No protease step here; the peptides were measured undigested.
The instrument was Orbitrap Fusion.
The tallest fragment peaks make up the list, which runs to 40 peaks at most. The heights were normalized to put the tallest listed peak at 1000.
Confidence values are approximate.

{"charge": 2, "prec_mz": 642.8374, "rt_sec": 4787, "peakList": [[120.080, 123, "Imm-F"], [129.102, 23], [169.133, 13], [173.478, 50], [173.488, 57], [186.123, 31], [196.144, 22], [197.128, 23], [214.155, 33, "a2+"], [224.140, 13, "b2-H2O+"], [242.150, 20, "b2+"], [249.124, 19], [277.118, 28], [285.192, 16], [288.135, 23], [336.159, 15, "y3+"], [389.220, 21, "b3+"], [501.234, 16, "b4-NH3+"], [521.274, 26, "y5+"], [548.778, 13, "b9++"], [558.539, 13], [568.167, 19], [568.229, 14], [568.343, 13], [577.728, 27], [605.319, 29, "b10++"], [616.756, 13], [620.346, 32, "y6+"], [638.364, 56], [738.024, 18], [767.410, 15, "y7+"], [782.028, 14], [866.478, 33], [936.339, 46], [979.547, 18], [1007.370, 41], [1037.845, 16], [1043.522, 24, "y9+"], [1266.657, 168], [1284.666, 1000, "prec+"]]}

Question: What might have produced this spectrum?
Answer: {"QLFEFVGKM(ox)LG": "99%"}

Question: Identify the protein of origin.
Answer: Ubiquitin-protein ligase E3B (UBE3B, Q7Z3V4), residues 773 to 783.

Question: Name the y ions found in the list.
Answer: y3, y5, y6, y7 and y9.

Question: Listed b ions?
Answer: b2, b3, b9 and b10.